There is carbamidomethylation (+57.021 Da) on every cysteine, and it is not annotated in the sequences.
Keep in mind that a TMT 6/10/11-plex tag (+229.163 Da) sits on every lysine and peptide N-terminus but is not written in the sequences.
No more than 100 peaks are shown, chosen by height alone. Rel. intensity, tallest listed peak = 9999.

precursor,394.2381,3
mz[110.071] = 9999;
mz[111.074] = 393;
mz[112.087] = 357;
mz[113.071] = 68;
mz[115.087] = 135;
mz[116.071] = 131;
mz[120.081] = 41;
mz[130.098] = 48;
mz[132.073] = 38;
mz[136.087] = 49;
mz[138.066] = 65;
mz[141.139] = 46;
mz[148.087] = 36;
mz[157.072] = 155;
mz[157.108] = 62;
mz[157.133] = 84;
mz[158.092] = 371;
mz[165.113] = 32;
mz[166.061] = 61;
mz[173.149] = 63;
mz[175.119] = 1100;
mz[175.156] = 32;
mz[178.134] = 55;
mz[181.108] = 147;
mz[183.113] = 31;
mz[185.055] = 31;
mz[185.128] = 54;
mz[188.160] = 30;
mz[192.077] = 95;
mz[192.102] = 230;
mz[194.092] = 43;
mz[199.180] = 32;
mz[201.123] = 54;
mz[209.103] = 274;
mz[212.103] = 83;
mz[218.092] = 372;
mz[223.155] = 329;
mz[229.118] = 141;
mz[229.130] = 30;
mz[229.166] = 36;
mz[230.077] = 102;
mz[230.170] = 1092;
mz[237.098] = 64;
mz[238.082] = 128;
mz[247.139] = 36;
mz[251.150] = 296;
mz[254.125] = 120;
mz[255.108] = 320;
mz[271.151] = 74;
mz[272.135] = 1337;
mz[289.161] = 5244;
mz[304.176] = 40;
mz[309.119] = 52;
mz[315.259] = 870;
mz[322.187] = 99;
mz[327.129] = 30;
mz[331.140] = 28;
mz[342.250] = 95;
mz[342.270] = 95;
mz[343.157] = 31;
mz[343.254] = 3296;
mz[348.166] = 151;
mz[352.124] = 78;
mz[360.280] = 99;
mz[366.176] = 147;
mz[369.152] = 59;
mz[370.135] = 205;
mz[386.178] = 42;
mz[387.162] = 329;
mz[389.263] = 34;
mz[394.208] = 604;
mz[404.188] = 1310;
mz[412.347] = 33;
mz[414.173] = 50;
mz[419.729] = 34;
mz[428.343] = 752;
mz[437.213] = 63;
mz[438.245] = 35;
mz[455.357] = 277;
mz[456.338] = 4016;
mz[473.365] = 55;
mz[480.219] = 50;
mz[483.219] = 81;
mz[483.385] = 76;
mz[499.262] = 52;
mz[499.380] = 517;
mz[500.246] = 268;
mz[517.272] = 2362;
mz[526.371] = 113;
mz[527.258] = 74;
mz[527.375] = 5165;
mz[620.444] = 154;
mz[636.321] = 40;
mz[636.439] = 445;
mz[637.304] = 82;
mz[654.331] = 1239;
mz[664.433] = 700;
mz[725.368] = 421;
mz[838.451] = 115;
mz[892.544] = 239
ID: LIAHLDNR, 0.99
PTMs: only the fixed ones | Calculated monoisotopic mass: 1179.6927 Da | Share of listed intensity explained: 89% | Bonds covered: 7 of 7 | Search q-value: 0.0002 | Measured neutral mass: 1179.692 Da
Annotated peaks:
110.071: imm. H
111.074: imm. H 13C
112.087: imm. R-NH3
157.108: y1-H2O
157.133: internal IA-CO
158.092: y1-NH3
175.119: y1
181.108: internal AH-CO
185.128: internal IA
201.123: internal LD-CO
209.103: internal AH
223.155: internal HL-CO
229.118: internal LD
230.077: internal DN
230.170: intact tag
251.150: internal HL
271.151: y2-H2O
272.135: y2-NH3
289.161: y2
315.259: a1
322.187: internal IAH
343.254: b1
366.176: internal HLD
386.178: y3-H2O
387.162: y3-NH3
389.263: b5(2+)
404.188: y3
419.729: y7(2+)
428.343: a2
437.213: internal AHLD
456.338: b2
480.219: internal HLDN
499.262: y4-H2O
499.380: a3
500.246: y4-NH3
517.272: y4
527.375: b3
636.321: y5-H2O
636.439: a4
637.304: y5-NH3
654.331: y5
664.433: b4
725.368: y6
838.451: y7
892.544: b6

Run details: The sample was obtained from Staphylococcus aureus. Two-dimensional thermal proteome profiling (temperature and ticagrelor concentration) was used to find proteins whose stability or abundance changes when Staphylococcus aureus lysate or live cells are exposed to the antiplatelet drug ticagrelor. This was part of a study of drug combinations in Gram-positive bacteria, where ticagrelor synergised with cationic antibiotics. Experimental condition: tmt mix: ticagrelor doses and temperatures (2D thermal proteome profiling). The digestion used trypsin. The mass spectrometer used for acquisition was Q Exactive.